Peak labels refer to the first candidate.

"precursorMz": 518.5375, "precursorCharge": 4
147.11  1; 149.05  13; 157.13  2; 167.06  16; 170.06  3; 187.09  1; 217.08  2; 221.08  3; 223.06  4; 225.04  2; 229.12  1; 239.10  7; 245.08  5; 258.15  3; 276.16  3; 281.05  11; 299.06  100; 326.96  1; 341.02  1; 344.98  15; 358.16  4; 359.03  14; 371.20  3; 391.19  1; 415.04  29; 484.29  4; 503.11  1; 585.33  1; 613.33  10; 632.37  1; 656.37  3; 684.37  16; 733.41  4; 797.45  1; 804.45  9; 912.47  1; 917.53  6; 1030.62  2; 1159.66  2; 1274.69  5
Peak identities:
- y1+, 147.11
- y3-H2O++, 187.09
- y2-H2O+, 258.15
- y2+, 276.16
- int. DIE, 358.16
- b3+, 371.20
- y3+, 391.19
- b4+, 484.29
- a5+, 585.33
- b5+, 613.33
- y5+, 632.37
- a6+, 656.37
- b6+, 684.37
- y6+, 733.41
- b7+, 797.45
- y7+, 804.45
- b8+, 912.47
- y8+, 917.53
- y9+, 1030.62
- y10+, 1159.66
- y11+, 1274.69
Peptide: VRDIEALDELLATLKDEK
Posterior probability: 0.99
Monoisotopic mass: 2070.1208 Da; Bond coverage: 14 of 17; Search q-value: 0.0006; Source protein: 7-carboxy-7-deazaguanine synthase (queE, A0A7H8UDT5); Species: Enterobacter cloacae; Precursor neutral mass: 2070.121 Da

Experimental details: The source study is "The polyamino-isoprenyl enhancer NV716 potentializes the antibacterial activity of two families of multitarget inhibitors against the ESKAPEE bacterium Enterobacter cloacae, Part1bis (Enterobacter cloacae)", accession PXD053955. Biological source: Enterobacter cloacae. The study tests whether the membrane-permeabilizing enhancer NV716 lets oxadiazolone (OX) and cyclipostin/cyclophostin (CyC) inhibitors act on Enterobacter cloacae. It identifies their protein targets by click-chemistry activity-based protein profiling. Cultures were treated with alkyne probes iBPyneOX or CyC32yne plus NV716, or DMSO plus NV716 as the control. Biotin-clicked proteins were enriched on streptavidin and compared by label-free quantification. Conditions of this sample: strain: ATCC 23355; material: cell lysate; extract: streptavidin enrichment of click-labelled proteins. The peptides result from digestion with trypsin. Instrument of acquisition: Q Exactive Plus. Processing: isotope clusters collapsed and converted to charge 1; other peaks left as measured.